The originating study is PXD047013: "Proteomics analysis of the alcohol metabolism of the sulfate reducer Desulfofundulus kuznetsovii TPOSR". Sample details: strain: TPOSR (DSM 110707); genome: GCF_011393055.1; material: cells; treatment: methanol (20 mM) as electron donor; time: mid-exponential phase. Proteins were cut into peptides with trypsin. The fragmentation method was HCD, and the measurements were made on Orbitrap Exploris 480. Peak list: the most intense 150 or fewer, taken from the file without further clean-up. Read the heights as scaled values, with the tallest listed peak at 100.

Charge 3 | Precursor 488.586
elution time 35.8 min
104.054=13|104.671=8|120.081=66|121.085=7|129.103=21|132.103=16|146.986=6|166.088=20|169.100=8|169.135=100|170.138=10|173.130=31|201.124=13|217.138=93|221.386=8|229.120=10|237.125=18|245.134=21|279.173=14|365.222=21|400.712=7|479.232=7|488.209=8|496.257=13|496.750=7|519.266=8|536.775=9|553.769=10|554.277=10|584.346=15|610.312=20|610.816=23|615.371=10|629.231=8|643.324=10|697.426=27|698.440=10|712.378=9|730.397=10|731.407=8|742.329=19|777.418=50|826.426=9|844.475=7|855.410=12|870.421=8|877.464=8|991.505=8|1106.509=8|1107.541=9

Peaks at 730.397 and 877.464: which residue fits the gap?
For a gap of 147.067, the match is phenylalanine (F), with residue mass 147.068.

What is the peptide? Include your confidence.
LMLDNFDHIKAF [99%]

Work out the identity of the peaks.
ion	m/z
a2	217.14
imm(F)	120.08
y10++ isotope	610.82
b2	245.13
y3	365.22
y10++	610.31
y1	166.09
y2	237.13
y8++	496.26
imm(M)	104.05
int LD-CO	201.12
y5	615.37
int LD	229.12
y9++	553.77
y6	730.40
y6-H2O	712.38
y6 isotope	731.41
y8	991.51
y7	877.46
imm(F) isotope	121.09

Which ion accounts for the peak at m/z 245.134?
Ion b2 is the peak at m/z 245.134: the first 2 residues (LM), charge 1+.

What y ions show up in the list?
y1, y2, y3, y5, y6, y7, y8, y9 and y10.